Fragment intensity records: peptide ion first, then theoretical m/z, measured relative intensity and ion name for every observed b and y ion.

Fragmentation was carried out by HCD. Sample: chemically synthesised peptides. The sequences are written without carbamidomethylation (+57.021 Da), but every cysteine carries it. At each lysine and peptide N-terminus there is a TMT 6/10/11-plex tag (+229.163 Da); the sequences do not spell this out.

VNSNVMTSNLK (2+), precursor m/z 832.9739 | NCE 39
376.276[100.0] <y1>
329.239[88.0] <b1>
644.357[66.0] <b4>
743.425[47.0] <b5>
443.282[43.0] <b2>
489.360[32.0] <y2>
791.482[30.0] <y5>
922.523[30.0] <y6>
690.435[29.0] <y4>
874.465[26.0] <b6>
530.314[24.0] <b3>
603.403[19.0] <y3>
975.513[16.0] <b7>
1176.588[16.0] <b9>
1336.709[14.0] <y10>
1021.591[10.0] <y7>
1062.545[7.0] <b8>
1135.634[7.0] <y8>
1222.666[7.0] <y9>
1289.672[7.0] <b10>

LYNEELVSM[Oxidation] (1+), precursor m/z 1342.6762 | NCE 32
878.446[100.0] <b5>
991.530[98.0] <b6>
1090.598[66.0] <b7>
749.403[31.0] <b4>
343.254[18.0] <b1>
1177.630[18.0] <b8>
506.318[16.0] <b2>
620.361[16.0] <b3>
253.085[2.0] <y2>

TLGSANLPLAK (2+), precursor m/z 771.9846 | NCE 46
331.218[100.0] <b1>
773.435[98.0] <b6>
588.355[66.0] <b4>
657.450[61.0] <y4>
447.313[50.0] <y2>
376.276[49.0] <y1>
659.393[47.0] <b5>
501.323[46.0] <b3>
444.302[37.0] <b2>
886.520[15.0] <b7>
770.534[7.0] <y5>
884.577[1.0] <y6>
955.614[1.0] <y7>
983.572[1.0] <b8>

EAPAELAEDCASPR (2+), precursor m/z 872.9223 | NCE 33
359.213[100.0] <b1>
430.250[95.0] <b2>
590.271[90.0] <y5>
1315.604[52.0] <b10>
727.382[31.0] <b5>
840.466[29.0] <b6>
1155.573[26.0] <b9>
1386.641[25.0] <b11>
705.298[20.0] <y6>
1018.462[18.0] <y9>
272.172[14.0] <y2>
905.378[13.0] <y8>
911.504[13.0] <b7>
1040.546[11.0] <b8>
175.119[10.0] <y1>
598.340[9.0] <b4>
834.341[7.0] <y7>
527.303[6.0] <b3>
1147.505[6.0] <y10>
1218.542[5.0] <y11>
1473.673[4.0] <b12>
658.301[3.0] <y12++>